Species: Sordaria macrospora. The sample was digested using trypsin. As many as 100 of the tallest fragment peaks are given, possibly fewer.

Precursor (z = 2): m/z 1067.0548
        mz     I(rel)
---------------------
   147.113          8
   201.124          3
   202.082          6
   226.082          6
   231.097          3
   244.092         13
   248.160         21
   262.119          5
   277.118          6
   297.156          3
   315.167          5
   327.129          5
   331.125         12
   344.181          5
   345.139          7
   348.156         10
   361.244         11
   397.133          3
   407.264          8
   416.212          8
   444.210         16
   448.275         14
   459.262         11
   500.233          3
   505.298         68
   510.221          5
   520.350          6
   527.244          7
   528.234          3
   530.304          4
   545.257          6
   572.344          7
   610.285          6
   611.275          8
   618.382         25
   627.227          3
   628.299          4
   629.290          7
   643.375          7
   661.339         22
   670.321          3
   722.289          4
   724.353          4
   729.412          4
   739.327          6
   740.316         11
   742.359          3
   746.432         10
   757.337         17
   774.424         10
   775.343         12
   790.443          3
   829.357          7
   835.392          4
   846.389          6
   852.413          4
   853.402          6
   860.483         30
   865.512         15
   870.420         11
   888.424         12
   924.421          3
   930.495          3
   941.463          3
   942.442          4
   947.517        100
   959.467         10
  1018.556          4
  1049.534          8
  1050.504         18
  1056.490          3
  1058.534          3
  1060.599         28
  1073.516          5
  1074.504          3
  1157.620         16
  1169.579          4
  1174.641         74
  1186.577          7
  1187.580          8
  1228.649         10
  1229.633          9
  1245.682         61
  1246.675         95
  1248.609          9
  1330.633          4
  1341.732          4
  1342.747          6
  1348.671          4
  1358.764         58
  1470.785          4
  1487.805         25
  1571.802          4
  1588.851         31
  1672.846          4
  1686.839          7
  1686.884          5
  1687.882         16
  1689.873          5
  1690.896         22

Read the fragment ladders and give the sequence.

A precursor at m/z 1067.0548 with charge 2+ means a neutral mass of 2132.095 Da.

Start at 19.018 (water plus a proton) and follow the y series from the C-terminus:
y1 147.113: +128.095 = K
y2 248.160: +101.047 = T
y3 361.244: +113.084 = L/I
y4 448.275: +87.031 = S
y5 505.298: +57.023 = G
y6 618.382: +113.084 = L/I
y7 746.432: +128.050 = Q
y8 860.483: +114.051 = N
y9 947.517: +87.034 = S
y10 1060.599: +113.082 = L/I
y11 1174.641: +114.042 = N
y12 1245.682: +71.041 = A
y13 1358.764: +113.082 = L/I
y14 1487.805: +129.041 = E
y15 1588.851: +101.046 = T
Taking the last y ion from MH+ leaves 544.25 = a stretch that the mass alone does not identify

b ladder, read from the N-terminal end, beginning with a proton (1.007):
b2 201.124: +200.117 = tentatively L/I + S, or T + V, order unknown
b3 315.167: +114.043 = N
b4 444.210: +129.043 = E
b5 545.257: +101.047 = T
b7 775.343: +230.086 = tentatively E + T, order unknown
b8 888.424: +113.081 = L/I
b9 959.467: +71.043 = A
b10 1073.516: +114.049 = N

Putting the steps together: [200.117 Da]NETTELANLSNQLGSLTK. This is not a full sequence. I and L are not distinguished.

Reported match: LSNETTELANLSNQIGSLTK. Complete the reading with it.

LS accounts for the 200.117 gap (calc. 200.116).
Total: 2132.096 Da calculated, 2132.095 Da from the precursor.

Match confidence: secure
What each peak is:
| m/z | ion |
|---|---|
| 147.113 | y1 |
| 201.124 | b2 |
| 202.082 | internal SN |
| 226.082 | internal NE-H2O |
| 231.097 | internal ET |
| 244.092 | internal NE |
| 248.160 | y2 |
| 297.156 | b3-H2O |
| 315.167 | b3 |
| 327.129 | internal NET-H2O |
| 331.125 | internal SNE |
| 344.181 | internal TEL |
| 345.139 | internal NET |
| 361.244 | y3 |
| 416.212 | a4 |
| 444.210 | b4 |
| 448.275 | y4 |
| 505.298 | y5 |
| 527.244 | b5-H2O |
| 528.234 | b5-NH3 |
| 545.257 | b5 |
| 618.382 | y6 |
| 628.299 | b6-H2O |
| 729.412 | y7-NH3 |
| 746.432 | y7 |
| 757.337 | b7-H2O |
| 775.343 | b7 |
| 860.483 | y8 |
| 870.420 | b8-H2O |
| 888.424 | b8 |
| 930.495 | y9-NH3 |
| 941.463 | b9-H2O |
| 942.442 | b9-NH3 |
| 947.517 | y9 |
| 959.467 | b9 |
| 1056.490 | b10-NH3 |
| 1058.534 | prec-NH3(2+) |
| 1060.599 | y10 |
| 1073.516 | b10 |
| 1157.620 | y11-NH3 |
| 1169.579 | b11-NH3 |
| 1174.641 | y11 |
| 1228.649 | y12-NH3 |
| 1245.682 | y12 |
| 1341.732 | y13-NH3 |
| 1342.747 | y13-NH3 M+1 |
| 1358.764 | y13 |
| 1470.785 | y14-NH3 |
| 1487.805 | y14 |
| 1588.851 | y15 |